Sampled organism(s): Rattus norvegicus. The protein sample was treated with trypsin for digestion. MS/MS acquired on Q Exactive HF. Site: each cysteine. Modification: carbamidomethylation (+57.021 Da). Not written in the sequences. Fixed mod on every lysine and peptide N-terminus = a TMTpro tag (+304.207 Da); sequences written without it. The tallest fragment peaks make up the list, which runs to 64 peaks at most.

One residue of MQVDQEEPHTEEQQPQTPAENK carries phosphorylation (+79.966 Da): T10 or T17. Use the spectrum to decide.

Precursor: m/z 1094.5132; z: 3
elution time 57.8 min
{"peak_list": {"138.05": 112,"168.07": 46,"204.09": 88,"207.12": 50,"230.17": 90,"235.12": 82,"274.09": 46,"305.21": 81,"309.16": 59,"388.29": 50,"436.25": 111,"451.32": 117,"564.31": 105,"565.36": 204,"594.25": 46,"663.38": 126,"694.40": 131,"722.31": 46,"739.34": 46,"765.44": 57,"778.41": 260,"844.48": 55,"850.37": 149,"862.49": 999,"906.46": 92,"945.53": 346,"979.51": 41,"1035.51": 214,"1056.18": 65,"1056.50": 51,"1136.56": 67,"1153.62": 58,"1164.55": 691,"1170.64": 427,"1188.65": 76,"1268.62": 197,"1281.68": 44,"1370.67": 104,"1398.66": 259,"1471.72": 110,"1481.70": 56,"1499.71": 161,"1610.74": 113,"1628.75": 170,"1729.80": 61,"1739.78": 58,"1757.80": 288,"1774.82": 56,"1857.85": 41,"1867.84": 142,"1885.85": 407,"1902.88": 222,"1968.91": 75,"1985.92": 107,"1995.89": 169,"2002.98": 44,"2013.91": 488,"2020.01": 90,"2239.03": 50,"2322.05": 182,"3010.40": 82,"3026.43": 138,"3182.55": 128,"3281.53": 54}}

Evidence: b12 at 1757.80, b13 at 1885.85 and b14 at 2013.91. Fits T17. Does not fit T10. The peptide is MQVDQEEPHTEEQQPQT(+79.97)PAENK; the site is T17.

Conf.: firm
Peak identities: 862.49 y5, 1164.55 b7, 2013.91 b14, 1170.64 y8-H3PO4, 1885.85 b13, 945.53 y6-H3PO4, 1757.80 b12, 778.41 b4, 1398.66 b9, 1035.51 b6, 565.36 y2, 1268.62 y8, 2322.05 b17-H3PO4, 1628.75 b11, 1995.89 b14-H2O, 1499.71 b10, 1867.84 b13-H2O, 694.40 y3, 663.38 b3, 451.32 y1, 1610.74 b11-H2O, 436.25 b1, 1471.72 a10, 1985.92 a14, 564.31 b2, 1370.67 a9, 906.46 b5, 2020.01 y15-H3PO4, 235.12 internal-PH, 305.21 intact tag, 1136.56 a7, 1729.80 a12, 1739.78 b12-H2O, 765.44 y4, 1481.70 b10-H2O, 844.48 y5-H2O, 3281.53 prec, 207.12 internal-PH-CO, 2239.03 b16, 722.31 internal-PHTEEQ, 594.25 internal-PHTEE, 1857.85 a13